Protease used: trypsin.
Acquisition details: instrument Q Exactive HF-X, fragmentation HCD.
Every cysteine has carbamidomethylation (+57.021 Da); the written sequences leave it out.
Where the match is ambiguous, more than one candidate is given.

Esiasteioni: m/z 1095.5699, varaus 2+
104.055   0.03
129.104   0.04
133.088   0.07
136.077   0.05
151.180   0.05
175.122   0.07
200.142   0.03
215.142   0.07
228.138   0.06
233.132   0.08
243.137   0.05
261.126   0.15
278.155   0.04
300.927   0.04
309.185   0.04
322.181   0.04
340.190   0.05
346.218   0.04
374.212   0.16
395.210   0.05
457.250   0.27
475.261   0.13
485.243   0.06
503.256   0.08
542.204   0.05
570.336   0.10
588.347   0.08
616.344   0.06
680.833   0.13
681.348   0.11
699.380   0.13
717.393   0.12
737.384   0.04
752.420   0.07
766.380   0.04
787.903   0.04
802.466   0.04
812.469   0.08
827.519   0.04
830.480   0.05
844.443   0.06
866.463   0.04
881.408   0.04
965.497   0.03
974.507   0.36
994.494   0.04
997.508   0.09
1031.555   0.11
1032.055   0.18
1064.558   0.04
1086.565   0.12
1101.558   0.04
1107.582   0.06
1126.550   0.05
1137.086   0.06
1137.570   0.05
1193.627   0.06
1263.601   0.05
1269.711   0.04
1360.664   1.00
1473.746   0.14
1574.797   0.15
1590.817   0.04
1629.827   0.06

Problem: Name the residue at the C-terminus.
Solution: Arginine, R.

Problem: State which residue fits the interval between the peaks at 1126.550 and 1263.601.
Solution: That is a gap of 137.051, so it matches histidine (H) (residue mass 137.059).

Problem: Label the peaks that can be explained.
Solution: y1 at 175.122; y3 at 395.210; y6 at 752.420; y7 at 866.463; y8 at 997.508; y9 at 1126.550; y10 at 1263.601; y11 at 1360.664; y11++ at 680.833; y12 at 1473.746; y12++ at 737.384; y13 at 1574.797; y13++ at 787.903; y14++ at 844.443; y16++ at 974.507; b2 at 243.137; b3 at 340.190; b4 at 503.256; b5 at 616.344; b6 at 717.393; b7 at 830.480; b10 at 1193.627; y16-H2O++ at 965.497; b3-H2O at 322.181; b4-H2O at 485.243; b6-H2O at 699.380; b7-H2O at 812.469; a2 at 215.142; a4 at 475.261; a5 at 588.347; precursor-H2O++ at 1086.565; int. PY-CO at 233.132; int. PY at 261.126; int. LPY at 374.212; M immonium at 104.055; Y immonium at 136.077

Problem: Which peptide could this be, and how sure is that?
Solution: ELPYLTLPHEMNPFLGYR (firm)

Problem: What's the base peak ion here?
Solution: The peak at m/z 1360.664 is the ion y11, which here means the last 11 residues (PHEMNPFLGYR), charge 1+.

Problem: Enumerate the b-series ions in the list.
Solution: b2, b3, b4, b5, b6, b7 and b10.

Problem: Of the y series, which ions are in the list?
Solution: y1, y3, y6, y7, y8, y9, y10, y11, y12, y13, y14 and y16.